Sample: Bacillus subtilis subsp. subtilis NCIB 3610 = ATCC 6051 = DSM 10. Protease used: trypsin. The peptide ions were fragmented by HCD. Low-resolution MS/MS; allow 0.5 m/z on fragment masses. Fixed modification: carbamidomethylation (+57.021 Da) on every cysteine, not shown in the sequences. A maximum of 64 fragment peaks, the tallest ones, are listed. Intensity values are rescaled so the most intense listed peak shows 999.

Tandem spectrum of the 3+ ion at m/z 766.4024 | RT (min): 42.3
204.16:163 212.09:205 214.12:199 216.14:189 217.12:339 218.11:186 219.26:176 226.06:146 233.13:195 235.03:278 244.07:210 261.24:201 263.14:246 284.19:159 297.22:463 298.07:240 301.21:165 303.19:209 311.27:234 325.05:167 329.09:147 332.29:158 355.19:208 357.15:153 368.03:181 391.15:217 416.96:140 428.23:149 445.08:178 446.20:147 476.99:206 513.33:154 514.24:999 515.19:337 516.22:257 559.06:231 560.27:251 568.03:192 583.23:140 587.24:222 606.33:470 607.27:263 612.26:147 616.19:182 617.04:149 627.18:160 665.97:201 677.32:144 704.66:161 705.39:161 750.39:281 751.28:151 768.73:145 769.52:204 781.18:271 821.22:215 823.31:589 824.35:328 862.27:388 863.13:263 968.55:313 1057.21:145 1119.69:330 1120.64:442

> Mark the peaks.
204.16 -> y2; 303.19 -> y3; 514.24 -> y5; 627.18 -> y6; 823.31 -> y8; 1119.69 -> y11; 560.27 -> y11++; 862.27 -> y18++; 1057.21 -> y21++; 332.29 -> b3; 705.39 -> y14++ or y21+++; 515.19 -> y5 isotope; 824.35 -> y8 isotope

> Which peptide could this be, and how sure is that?
AIFDQGEGAMSAPAKPVIPNVGK - 99%

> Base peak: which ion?
That's y5 at m/z 514.24, in other words the last 5 residues (PNVGK), charge 1+.

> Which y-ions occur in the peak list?
y2, y3, y5, y6, y8, y11, y18 and y21.

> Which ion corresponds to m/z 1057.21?
At m/z 1057.21: y21++, corresponding to the last 21 residues (FDQGEGAMSAPAKPVIPNVGK), charge 2+.